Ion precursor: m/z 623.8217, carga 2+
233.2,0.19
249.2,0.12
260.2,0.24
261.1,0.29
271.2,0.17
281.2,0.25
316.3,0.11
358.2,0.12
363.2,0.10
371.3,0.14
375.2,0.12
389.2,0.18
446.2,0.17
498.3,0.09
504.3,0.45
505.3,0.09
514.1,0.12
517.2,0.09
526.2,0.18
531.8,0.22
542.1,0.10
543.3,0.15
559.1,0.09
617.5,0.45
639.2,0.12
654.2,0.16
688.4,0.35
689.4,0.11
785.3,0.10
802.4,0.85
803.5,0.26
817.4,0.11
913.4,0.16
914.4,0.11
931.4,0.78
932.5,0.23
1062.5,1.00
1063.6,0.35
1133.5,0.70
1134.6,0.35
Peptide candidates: {"IAMENAIDELK": 0.99}
PTMs: none; Formula: C53H91N13O19S; Calculated monoisotopic mass: 1245.6275 Da; Cleavages seen: 9 of 10; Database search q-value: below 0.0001; From protein: 5-amino-6-(5-phospho-D-ribitylamino)uracil phosphatase YwtE (ywtE, P96741); Organism: Bacillus subtilis
Peak assignments:
260.2	y2
316.3	b3
371.3	y3-H2O
389.2	y3
504.3	y4
505.3	y4 isotope
531.8	y9++
542.1	b5-NH3
617.5	y5
688.4	y6
689.4	y6 isotope
802.4	y7
803.5	y7 isotope
931.4	y8
932.5	y8 isotope
1062.5	y9
1063.6	y9 isotope
1133.5	y10
1134.6	y10 isotope

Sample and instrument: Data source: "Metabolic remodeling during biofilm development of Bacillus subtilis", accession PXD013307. Species: Bacillus subtilis subsp. subtilis NCIB 3610 = ATCC 6051 = DSM 10. The sample: strain: NCIB 3610; material: pellicle biofilm cells; time: 28 h. Cleaved with trypsin. For these spectra the fragmentation method was HCD. Fragment m/z values are accurate only to about 0.5.